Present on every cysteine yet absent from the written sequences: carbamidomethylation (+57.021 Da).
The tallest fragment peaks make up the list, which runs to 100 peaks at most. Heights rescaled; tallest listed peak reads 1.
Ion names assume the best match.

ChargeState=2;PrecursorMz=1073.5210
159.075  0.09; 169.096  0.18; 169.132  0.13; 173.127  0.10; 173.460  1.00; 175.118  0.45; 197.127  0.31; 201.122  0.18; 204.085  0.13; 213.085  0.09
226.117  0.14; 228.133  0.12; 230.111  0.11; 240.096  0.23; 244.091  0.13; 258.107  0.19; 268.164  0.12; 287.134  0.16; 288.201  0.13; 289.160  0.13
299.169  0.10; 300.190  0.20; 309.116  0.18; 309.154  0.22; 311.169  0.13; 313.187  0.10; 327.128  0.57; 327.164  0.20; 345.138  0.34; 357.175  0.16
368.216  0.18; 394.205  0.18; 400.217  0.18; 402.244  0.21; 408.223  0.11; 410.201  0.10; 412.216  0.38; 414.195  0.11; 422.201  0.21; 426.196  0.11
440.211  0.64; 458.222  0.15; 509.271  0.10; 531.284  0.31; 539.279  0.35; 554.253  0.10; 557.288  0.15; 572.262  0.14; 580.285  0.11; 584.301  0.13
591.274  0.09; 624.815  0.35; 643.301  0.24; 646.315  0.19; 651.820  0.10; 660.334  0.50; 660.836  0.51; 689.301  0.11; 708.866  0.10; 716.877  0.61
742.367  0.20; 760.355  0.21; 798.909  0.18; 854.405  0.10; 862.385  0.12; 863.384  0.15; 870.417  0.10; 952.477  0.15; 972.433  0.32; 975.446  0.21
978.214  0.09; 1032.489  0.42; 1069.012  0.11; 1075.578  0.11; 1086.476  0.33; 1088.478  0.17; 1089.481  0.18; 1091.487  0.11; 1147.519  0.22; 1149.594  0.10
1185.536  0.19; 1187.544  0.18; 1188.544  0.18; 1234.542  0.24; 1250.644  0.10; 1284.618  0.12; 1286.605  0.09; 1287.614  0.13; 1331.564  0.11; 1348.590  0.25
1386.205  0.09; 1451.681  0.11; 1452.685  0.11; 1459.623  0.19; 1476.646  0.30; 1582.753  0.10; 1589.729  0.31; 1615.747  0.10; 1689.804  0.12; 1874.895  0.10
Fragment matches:
175.118 → y1
289.160 → y2
402.244 → y3
531.284 → y4
646.315 → y5
862.385 → y7
1032.489 → y9
1147.519 → y10
1234.542 → y11
1348.590 → y12
1476.646 → y13
1589.729 → y14
258.107 → b2
345.138 → b3
458.222 → b4
557.288 → b5
1615.747 → b15
1331.564 → y12-17
1459.623 → y13-17
240.096 → b2-18
327.128 → b3-18
440.211 → b4-18
539.279 → b5-18
230.111 → a2
300.190 → internal SIV
357.175 → internal EIN
Match: EQSIVIQNSN(+0.98)GLSEDEINR (0.99)
Modified residues: deamidation on N10; Formula: C87H144N26O37; Error: +4.1 ppm; Residues whose order the peaks leave open: E1-Q2, G11-L12, S13-E14

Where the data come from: Recorded for this sample: organism: mouse gut microbiome with Escherichia coli spike-in; material: feces peptides spiked with E. coli peptides; treatment: 13C-labeled E. coli peptide spike-in; dose: 50 atom% 13C. Digestion: trypsin. How were the spectra acquired? On Orbitrap Fusion, using HCD.